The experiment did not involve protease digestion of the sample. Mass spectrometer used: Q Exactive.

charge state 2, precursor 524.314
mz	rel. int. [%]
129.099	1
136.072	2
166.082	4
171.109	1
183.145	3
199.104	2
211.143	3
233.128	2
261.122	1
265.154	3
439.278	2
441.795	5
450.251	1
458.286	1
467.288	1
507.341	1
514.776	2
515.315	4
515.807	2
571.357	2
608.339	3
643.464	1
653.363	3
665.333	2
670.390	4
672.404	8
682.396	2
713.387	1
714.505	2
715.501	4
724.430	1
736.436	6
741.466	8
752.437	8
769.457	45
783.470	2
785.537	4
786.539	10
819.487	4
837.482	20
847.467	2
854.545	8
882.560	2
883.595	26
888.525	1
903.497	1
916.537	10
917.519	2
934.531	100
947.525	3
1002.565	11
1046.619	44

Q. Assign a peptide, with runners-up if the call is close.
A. IPTKKSQVF
Estimated confidence: very strong

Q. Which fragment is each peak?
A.
211.143  b2
265.154  y2
608.339  y5
670.390  internal PTKKSQ
736.436  y6
783.470  b7
837.482  y7
934.531  y8

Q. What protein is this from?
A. Stress-70 protein, mitochondrial (HSPA9, P38646), residues 464 to 472.

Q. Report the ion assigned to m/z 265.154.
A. That's y2 at m/z 265.154, in other words the last 2 residues (VF), charge 1+.

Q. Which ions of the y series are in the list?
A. y2, y5, y6, y7 and y8.